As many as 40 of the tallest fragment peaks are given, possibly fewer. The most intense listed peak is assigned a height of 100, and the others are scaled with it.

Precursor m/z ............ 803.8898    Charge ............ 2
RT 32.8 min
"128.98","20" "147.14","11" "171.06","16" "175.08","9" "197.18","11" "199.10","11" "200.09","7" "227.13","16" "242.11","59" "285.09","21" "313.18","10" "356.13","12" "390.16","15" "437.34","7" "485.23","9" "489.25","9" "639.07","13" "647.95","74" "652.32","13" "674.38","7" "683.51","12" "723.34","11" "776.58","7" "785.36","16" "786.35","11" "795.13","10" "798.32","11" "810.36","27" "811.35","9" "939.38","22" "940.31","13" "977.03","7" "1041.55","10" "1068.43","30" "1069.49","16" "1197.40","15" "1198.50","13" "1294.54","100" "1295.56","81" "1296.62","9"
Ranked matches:
1) LGAAPEEESAYVAGSR - 99%
Chemical formula: C68H107N19O26; Precursor mass error: +1.0 ppm; Matched intensity: 76%; Bonds covered: 12 of 15; Order taken from the database: L1-G2, A13-S15
Peak assignments:
- 171.06: b2
- 175.08: y1
- 242.11: b3
- 285.09: a4
- 313.18: b4
- 390.16: y4
- 489.25: y5
- 647.95: y12(2+)
- 652.32: y6
- 674.38: y13-H2O(2+)
- 683.51: y13(2+)
- 723.34: y7
- 795.13: precursor-H2O(2+)
- 810.36: y8
- 811.35: y8 M+1
- 939.38: y9
- 940.31: y9 M+1
- 1068.43: y10
- 1069.49: y10 M+1
- 1197.40: y11
- 1198.50: y11 M+1
- 1294.54: y12
- 1295.56: y12 M+1

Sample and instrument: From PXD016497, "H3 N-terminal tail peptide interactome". Sample source (organism): Xenopus laevis. Sample details: material: egg extract; extract: biotinylated H3.3 N-terminal tail peptide pull-down, streptavidin beads. The peptides come from proteins digested with trypsin. Setup: Orbitrap Fusion, HCD. Fragment m/z values are accurate only to about 0.5.